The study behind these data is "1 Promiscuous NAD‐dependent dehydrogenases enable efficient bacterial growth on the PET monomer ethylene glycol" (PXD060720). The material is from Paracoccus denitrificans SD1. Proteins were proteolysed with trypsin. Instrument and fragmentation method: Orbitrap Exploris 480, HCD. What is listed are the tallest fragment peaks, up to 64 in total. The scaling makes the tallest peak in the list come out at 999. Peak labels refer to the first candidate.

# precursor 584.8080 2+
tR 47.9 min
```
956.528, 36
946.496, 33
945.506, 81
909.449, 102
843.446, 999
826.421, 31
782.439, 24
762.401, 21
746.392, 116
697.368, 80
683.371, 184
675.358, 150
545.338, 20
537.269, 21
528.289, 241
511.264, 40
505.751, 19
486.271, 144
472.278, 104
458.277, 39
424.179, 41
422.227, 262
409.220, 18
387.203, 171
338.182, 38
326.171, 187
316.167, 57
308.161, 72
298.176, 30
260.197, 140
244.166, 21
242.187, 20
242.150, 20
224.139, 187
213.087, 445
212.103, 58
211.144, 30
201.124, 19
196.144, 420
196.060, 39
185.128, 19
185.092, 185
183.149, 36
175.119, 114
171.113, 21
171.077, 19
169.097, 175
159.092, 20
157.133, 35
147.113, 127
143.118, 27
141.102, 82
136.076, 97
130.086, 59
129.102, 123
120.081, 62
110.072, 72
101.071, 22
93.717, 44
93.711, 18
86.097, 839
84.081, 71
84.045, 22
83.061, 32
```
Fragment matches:
m/z 175.119: y1
m/z 528.289: y4
m/z 675.358: y5
m/z 338.182: y5^2
m/z 746.392: y6
m/z 843.446: y7
m/z 422.227: y7^2
m/z 956.528: y8
m/z 213.087: b2
m/z 326.171: b3
m/z 511.264: y4-NH3
m/z 826.421: y7-NH3
m/z 308.161: b3-H2O
m/z 185.092: a2
m/z 298.176: a3
m/z 141.102: int PA-CO
m/z 169.097: int PA
m/z 183.149: int PL-CO
m/z 211.144: int PL
m/z 316.167: int PAF
m/z 84.045: imm. Q-NH3
m/z 86.097: imm. L/I
m/z 101.071: imm. Q
m/z 120.081: imm. F
Top candidate: DPLPAFPQQR (99%)
Calculated mass: 1167.6037 Da | Error: -1.9 ppm | Share of listed intensity explained: 60% | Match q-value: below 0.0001 | From protein: Gamma-glutamylputrescine oxidase (Pden_1398, A1B1V5) | Precursor neutral mass: 1167.601 Da | Stretches of unproven order: D1-P2, P7-Q9